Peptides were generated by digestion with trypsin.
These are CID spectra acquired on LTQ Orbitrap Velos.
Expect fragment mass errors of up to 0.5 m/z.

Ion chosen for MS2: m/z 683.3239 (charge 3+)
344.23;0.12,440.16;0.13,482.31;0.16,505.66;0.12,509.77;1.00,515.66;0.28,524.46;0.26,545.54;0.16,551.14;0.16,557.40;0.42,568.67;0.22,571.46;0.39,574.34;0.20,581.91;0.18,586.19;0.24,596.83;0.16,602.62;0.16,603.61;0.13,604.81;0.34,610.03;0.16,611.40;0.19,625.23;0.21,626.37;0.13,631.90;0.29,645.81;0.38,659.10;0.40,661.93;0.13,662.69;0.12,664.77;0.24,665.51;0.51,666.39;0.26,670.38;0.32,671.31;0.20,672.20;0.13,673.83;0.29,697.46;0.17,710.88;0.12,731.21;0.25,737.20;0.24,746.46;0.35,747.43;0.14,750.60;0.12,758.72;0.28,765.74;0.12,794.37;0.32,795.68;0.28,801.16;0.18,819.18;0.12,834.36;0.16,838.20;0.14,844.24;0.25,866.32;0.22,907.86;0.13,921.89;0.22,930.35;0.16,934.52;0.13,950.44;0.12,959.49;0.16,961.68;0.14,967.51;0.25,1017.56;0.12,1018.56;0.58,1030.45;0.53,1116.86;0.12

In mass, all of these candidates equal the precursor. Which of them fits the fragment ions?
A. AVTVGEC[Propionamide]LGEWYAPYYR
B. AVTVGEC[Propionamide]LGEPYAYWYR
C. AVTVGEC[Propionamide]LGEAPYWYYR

B fits best. Counting the matched b and y ions gives 10 for A, 14 for B and 11 for C.

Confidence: 0.85
Peak identities:
y(7) 2+: 509.77
y(7): 1018.56
b(10): 1030.45
b(6): 557.40
y(10) 2+: 659.10
b(12) 2+: 645.81
y(11) 2+: 746.46
y(3): 524.46
y(8) 2+: 574.34